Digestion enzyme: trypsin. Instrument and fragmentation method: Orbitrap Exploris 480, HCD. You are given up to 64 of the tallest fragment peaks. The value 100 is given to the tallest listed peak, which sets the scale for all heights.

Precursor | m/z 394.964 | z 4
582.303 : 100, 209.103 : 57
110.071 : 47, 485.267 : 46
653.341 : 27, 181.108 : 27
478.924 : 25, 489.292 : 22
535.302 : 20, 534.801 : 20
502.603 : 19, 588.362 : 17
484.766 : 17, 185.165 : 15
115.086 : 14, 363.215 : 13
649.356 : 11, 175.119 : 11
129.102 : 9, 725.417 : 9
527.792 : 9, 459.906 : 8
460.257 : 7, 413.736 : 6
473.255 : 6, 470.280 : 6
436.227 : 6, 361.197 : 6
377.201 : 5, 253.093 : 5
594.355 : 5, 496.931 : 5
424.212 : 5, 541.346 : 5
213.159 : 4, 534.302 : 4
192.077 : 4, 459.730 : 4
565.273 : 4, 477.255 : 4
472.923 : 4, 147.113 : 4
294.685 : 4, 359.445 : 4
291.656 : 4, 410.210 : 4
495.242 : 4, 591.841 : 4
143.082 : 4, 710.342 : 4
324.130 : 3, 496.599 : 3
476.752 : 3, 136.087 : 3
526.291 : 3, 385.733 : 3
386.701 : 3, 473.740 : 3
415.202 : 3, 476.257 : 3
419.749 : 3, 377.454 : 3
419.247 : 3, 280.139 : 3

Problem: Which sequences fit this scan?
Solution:
  AAHDKDLTHVWRK	99%

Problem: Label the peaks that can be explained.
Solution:
147.113: y1
489.292: y3
588.362: y4
294.685: y4^2+
725.417: y5
363.215: y5^2+
413.736: y6^2+
470.280: y7^2+
527.792: y8^2+
591.841: y9^2+
649.356: y10^2+
478.924: y11^3+
359.445: y11^4+
502.603: y12^3+
377.201: y12^4+
143.082: b2
280.139: b3
495.242: b9^2+
129.102: y1-H2O
115.086: a2
324.130: int(AHD)
110.071: imm(H)
377.454: y12^4+ M+1